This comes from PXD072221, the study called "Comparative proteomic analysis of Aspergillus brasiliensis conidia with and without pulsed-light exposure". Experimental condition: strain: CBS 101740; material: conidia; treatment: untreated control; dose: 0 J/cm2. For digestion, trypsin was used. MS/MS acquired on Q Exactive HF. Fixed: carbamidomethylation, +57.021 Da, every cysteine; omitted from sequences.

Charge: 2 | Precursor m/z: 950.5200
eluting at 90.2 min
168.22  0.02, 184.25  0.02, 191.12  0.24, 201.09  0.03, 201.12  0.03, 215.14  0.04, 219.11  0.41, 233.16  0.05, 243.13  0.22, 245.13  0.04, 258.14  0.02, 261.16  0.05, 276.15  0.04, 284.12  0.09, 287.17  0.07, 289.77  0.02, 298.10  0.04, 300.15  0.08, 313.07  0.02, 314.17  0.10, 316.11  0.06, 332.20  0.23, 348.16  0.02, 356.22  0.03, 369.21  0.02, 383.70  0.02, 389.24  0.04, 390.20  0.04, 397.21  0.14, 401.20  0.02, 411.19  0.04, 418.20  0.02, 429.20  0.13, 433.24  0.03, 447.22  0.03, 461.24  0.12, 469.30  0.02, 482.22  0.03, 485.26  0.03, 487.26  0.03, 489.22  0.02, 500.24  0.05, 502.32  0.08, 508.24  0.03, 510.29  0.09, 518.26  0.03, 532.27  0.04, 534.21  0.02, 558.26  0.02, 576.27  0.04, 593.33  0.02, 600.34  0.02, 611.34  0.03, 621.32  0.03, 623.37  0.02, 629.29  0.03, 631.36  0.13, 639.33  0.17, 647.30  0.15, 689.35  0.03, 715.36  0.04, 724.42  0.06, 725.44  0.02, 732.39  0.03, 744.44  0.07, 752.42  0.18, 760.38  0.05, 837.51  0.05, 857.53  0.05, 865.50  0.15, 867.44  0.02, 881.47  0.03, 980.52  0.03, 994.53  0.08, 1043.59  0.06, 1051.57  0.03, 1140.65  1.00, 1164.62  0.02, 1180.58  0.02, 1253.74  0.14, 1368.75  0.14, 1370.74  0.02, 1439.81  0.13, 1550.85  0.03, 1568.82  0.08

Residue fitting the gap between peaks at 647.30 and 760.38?
Gap: 113.08 | Match: leucine or isoleucine (L/I) | Residue mass: 113.08

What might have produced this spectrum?
* AFLEADLPGELIELLEK	confident

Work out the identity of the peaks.
191.12 a2
201.09 EA internal
215.14 LE-CO internal
219.11 b2
233.16 FL-CO internal
243.13 LE internal
258.14 y2-H2O
261.16 FL internal
276.15 y2
284.12 PGE internal
298.10 EAD-H2O internal
300.15 ADL internal
314.17 LEA internal
316.11 EAD internal
332.20 b3
356.22 ELI internal
389.24 y3
390.20 FLE internal
397.21 ADLP internal
429.20 LEAD internal
433.24 a4
461.24 b4
469.30 LIEL internal
485.26 ELIE internal
502.32 y4
510.29 PGELI internal
532.27 b5
629.29 b6-H2O
631.36 y5
639.33 PGELIE internal
647.30 b6
732.39 a7
744.44 y6
760.38 b7
857.53 y7
1043.59 y9
1140.65 y10
1253.74 y11
1368.75 y12
1439.81 y13
1550.85 y14-H2O
1568.82 y14

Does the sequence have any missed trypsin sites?
Missed cleavages: none.